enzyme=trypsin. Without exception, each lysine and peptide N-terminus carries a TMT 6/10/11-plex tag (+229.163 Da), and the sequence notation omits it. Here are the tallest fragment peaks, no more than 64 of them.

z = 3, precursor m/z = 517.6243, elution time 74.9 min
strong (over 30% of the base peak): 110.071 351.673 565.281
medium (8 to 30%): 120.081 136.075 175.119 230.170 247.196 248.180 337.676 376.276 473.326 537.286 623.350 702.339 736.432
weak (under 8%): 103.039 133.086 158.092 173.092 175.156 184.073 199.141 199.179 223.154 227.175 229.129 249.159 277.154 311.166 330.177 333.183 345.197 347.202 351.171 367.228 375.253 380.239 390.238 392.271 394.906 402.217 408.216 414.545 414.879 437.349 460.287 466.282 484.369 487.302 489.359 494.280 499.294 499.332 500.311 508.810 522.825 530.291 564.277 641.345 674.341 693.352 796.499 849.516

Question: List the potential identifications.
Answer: N(+0.98)GYHILYLTAR (confidence 0.99)

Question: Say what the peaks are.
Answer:
110.07: H immonium
136.08: Y immonium
158.09: y(1)-NH3
173.09: int(TA)
175.12: y(1)
199.18: int(IL-CO)
227.18: int(IL)
229.13: y(2)-NH3
230.17: tag ion
249.16: int(LY-CO)
277.15: int(LY)
330.18: y(3)-NH3
345.20: b(1)
347.20: y(3)
351.67: b(4)^2+
390.24: int(ILY)
402.22: b(2)
408.22: b(5)^2+
460.29: y(4)
537.29: a(3)
565.28: b(3)
623.35: y(5)
674.34: a(4)
702.34: b(4)
736.43: y(6)
849.52: y(7)

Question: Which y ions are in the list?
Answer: y1, y3, y4, y5, y6 and y7.

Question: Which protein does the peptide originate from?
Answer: phosphatidate phosphatase (PF3D7_0303200, O77317), residues 988 to 998.

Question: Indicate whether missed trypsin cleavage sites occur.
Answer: Zero missed sites.

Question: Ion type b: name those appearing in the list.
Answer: b1, b2, b3, b4 and b5.